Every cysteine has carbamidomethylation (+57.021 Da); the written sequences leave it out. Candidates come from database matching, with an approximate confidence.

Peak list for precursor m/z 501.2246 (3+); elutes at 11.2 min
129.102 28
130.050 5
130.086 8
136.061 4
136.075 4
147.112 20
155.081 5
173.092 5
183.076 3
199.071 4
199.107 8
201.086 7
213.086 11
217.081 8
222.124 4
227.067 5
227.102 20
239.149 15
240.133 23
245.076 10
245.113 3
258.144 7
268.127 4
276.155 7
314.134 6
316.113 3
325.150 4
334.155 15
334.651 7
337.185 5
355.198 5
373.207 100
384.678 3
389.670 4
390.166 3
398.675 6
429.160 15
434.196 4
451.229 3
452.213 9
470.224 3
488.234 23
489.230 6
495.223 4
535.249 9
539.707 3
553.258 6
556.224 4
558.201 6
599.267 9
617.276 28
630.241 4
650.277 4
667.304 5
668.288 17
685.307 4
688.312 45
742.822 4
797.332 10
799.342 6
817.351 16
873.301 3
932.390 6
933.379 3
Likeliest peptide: QKPDTDEAEDPEK
Confidence: firm
Molecular formula: C61H96N16O28; Theoretical neutral mass: 1500.6580 Da; Precursor mass error: -4.0 ppm; Share of listed intensity explained: 86%; From protein: Probable ATP-dependent RNA helicase DDX23 (DDX23, Q9BUQ8); Position in protein: 575-587; Protein's organism: Homo sapiens; Observed mass: 1500.652 Da; Order not fixed by the main ion series: Q1-T5
What each peak is: 129.102: y1-H2O | 130.086: y1-NH3 | 147.112: y1 | 173.092: internal EA-CO | 183.076: internal EA-H2O | 199.071: internal DT-H2O | 199.107: internal PE-CO | 201.086: internal EA | 213.086: internal PD | 217.081: internal DT | 227.067: internal DE-H2O | 227.102: internal PE | 239.149: b2-H2O | 240.133: b2-NH3 | 245.076: internal DE | 258.144: y2-H2O | 276.155: y2 | 314.134: internal PDT | 316.113: internal DEA | 334.155: b6-H2O 2+ | 337.185: b3-NH3 | 355.198: y3-H2O | 373.207: y3 | 398.675: b7-H2O 2+ | 429.160: internal PDTD | 434.196: b8-H2O 2+ | 451.229: b4-H2O | 452.213: b4-NH3 | 470.224: y4-H2O | 488.234: y4 | 495.223: precursor-H2O 3+ | 553.258: b5-NH3 | 556.224: b10-H2O 2+ | 558.201: internal PDTDE | 599.267: y5-H2O | 617.276: y5 | 667.304: b6-H2O | 668.288: b6-NH3 | 685.307: b6 | 688.312: y6 | 797.332: b7-NH3 | 799.342: y7-H2O | 817.351: y7 | 932.390: y8

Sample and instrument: The sample derives from Homo sapiens. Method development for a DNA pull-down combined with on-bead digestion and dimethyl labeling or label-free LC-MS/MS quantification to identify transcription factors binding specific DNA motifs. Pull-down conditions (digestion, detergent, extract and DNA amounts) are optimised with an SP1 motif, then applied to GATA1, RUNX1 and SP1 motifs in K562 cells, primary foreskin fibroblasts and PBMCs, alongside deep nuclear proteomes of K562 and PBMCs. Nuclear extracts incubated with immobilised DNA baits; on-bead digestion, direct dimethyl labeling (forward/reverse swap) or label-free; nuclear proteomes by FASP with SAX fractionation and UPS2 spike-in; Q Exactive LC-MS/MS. Recorded for this sample: strain: K562; treatment: none (nuclear proteome); extract: nuclear extract, FASP digest; method: label-free, SAX fractionation; fraction: SAX pH 3. Dissociation method: HCD.